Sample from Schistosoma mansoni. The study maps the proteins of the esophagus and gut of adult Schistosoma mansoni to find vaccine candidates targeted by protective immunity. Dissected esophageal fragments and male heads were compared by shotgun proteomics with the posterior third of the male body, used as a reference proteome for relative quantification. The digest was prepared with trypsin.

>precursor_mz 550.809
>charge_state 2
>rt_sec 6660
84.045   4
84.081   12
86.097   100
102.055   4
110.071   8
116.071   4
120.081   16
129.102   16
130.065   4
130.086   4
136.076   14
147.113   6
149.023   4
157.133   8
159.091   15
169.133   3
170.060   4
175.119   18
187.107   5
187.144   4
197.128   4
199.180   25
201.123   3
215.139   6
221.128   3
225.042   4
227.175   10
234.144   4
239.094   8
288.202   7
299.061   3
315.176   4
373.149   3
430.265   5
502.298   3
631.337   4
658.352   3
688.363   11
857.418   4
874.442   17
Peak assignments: {"y1 +R": 175.119, "y4 +IVD": 502.298, "y5 +E": 631.337, "y6 +G": 688.363, "y7 +W": 874.442, "b2 +II": 227.175, "y7-NH3": 857.418, "a2": 199.180, "int. WGE": 373.149, "Imm-E-H2O": 84.045, "Imm-L/I": 86.097, "Imm-E": 102.055, "Imm-W": 159.091}
Putative peptide: IIWGEIVDR, probability 99%
Formula: C51H81N13O14 | Monoisotopic mass: 1099.6026 Da | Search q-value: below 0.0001 | Source protein: Putative oxalate:formate antiporter (A0A3Q0KME7) | Position in protein: 314-322 | Measured neutral mass: 1099.603 Da | Residues the ladder does not order: I6-D8